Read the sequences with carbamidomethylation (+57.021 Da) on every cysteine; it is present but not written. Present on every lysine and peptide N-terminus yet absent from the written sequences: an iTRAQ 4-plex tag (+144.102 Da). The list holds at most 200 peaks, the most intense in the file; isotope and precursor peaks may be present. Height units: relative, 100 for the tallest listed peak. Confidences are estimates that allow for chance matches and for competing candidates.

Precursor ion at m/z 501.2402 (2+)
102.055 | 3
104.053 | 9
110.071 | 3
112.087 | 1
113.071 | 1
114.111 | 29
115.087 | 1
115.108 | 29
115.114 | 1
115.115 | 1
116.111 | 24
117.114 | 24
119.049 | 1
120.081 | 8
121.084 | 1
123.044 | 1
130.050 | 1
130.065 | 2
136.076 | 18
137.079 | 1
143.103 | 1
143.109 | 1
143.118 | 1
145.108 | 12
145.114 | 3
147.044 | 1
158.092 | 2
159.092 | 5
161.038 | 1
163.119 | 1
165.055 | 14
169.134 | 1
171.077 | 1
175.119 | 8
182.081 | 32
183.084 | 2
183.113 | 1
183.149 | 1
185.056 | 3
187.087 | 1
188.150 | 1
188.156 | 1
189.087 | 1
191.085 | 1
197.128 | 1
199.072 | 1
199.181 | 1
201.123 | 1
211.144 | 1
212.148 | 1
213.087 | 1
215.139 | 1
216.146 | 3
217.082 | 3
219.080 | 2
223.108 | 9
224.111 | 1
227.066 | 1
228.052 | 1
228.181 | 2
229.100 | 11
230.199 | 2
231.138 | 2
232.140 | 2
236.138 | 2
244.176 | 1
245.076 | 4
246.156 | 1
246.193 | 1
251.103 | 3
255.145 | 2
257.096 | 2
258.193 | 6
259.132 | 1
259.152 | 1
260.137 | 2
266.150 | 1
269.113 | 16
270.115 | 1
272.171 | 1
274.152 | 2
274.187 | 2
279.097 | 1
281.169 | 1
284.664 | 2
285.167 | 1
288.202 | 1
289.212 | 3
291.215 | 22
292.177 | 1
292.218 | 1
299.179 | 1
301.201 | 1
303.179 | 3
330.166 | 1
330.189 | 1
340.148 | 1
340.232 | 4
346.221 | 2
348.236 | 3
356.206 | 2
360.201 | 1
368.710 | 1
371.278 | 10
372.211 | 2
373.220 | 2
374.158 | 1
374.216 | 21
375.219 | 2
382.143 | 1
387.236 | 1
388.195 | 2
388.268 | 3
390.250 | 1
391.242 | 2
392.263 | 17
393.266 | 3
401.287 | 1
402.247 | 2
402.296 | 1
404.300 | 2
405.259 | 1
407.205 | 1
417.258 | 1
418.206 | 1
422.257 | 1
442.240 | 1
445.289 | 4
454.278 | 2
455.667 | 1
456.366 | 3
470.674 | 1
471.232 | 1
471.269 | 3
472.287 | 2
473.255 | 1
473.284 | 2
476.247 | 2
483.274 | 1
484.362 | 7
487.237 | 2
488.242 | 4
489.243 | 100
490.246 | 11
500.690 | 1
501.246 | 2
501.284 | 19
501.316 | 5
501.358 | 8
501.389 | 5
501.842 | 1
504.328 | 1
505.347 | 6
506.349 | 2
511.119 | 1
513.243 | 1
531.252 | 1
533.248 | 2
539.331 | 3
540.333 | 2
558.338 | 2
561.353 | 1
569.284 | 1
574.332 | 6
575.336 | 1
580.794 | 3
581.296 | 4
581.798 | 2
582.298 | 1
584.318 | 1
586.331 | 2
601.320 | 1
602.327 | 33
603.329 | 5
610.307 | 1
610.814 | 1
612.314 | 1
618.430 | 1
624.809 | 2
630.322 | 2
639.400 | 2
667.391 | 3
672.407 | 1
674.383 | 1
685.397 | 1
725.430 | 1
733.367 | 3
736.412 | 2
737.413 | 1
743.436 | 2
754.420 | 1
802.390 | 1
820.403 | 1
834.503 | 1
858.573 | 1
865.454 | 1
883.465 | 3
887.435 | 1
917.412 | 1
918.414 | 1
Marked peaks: 182.08 y1+, 269.11 y2+, 513.24 y4+, 216.15 b1+, 303.18 b2+, 374.22 b3+, 489.24 b4+, 602.33 b5+, 733.37 b6+, 820.40 b7+, 251.10 y2-H2O+, 382.14 y3-H2O+, 356.21 b3-H2O+, 471.23 b4-H2O+, 584.32 b5-H2O+, 802.39 b7-H2O+, 188.15 a1+, 346.22 a3+, 574.33 a5+, 191.09 internal MS-CO, 219.08 internal MS, 104.05 imm M, 136.08 imm Y, 145.11 cleaved tag, 114.11 tag reporter, 115.11 tag reporter, 115.11 tag reporter, 115.12 tag reporter, 116.11 tag reporter, 117.11 tag reporter, 137.08 imm Y isotope, 183.08 y1+ isotope, 270.12 y2+ isotope, 375.22 b3+ isotope, 490.25 b4+ isotope, 575.34 a5+ isotope, 603.33 b5+ isotope
Matches:
  ASADLMSY [confident, 99%]
Modifications: only the fixed ones | Formula: C40[13C]3H68N9[15N]O15S | Mass error: +0.1 ppm | Share of listed intensity explained: 51% | Cleavages seen: 7 of 7 | Precursor neutral mass: 1000.466 Da | Cleavage: one end was not made by the enzyme

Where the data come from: Material from Mus musculus was analysed. The sample: material: sperm; itraq mix: Cmtm4 knockout and wild type. The protease used was trypsin. Spectra were acquired on Q Exactive.